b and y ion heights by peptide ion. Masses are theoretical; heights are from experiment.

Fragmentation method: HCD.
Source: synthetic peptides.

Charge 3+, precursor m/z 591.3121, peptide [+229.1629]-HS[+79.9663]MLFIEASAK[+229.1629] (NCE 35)
    224.160 (I=20) y2^2
    267.676 (I=30) y3^2
    333.138 (I=170) b3^2
    367.229 (I=90) b1
    376.276 (I=969) y1
    389.680 (I=450) b4^2
    447.313 (I=579) y2
    463.214 (I=320) b5^2
    519.756 (I=90) b6^2
    534.345 (I=999) y3
    584.277 (I=100) b7^2
    605.382 (I=789) y4
    665.268 (I=80) b3
    734.425 (I=480) y5
    778.352 (I=440) b4
    847.509 (I=90) y6
    925.420 (I=350) b5
    1038.505 (I=30) b6

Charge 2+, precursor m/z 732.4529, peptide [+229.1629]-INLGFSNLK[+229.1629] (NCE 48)
    343.254 (I=909) b1
    376.276 (I=639) y1
    457.297 (I=999) b2
    489.360 (I=220) y2
    570.381 (I=190) b3
    603.403 (I=100) y3
    627.403 (I=290) b4
    690.435 (I=120) y4
    774.471 (I=90) b5
    837.503 (I=50) y5
    861.503 (I=60) b6
    894.525 (I=80) y6
    975.546 (I=80) b7
    1007.609 (I=20) y7
    1088.630 (I=10) b8
    1121.652 (I=20) y8

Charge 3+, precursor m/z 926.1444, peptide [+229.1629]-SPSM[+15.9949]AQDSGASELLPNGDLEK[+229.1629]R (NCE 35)
    175.119 (I=120) y1
    266.692 (I=140) y2^2
    317.202 (I=280) b1
    387.755 (I=210) y4^2
    473.780 (I=20) y6^2
    501.287 (I=110) b3
    532.377 (I=150) y2
    579.327 (I=410) y8^2
    635.869 (I=90) y9^2
    648.322 (I=120) b4
    692.411 (I=70) y10^2
    719.360 (I=100) b5
    756.933 (I=30) y11^2
    774.503 (I=210) y4
    800.449 (I=30) y12^2
    835.967 (I=10) y13^2
    847.418 (I=110) b6
    864.478 (I=40) y14^2
    907.994 (I=80) y15^2
    946.552 (I=60) y6
    962.445 (I=90) b7
    965.508 (I=20) y16^2
    1049.477 (I=50) b8
    1060.595 (I=70) y7
    1065.055 (I=30) y18^2
    1106.499 (I=50) b9
    1157.648 (I=999) y8
    1177.536 (I=50) b10
    1230.615 (I=20) y21^2
    1270.732 (I=190) y9
    1383.816 (I=70) y10
    1393.610 (I=50) b12
    1506.694 (I=20) b13
    1599.890 (I=60) y12
    1619.778 (I=20) b14
    1814.981 (I=20) y15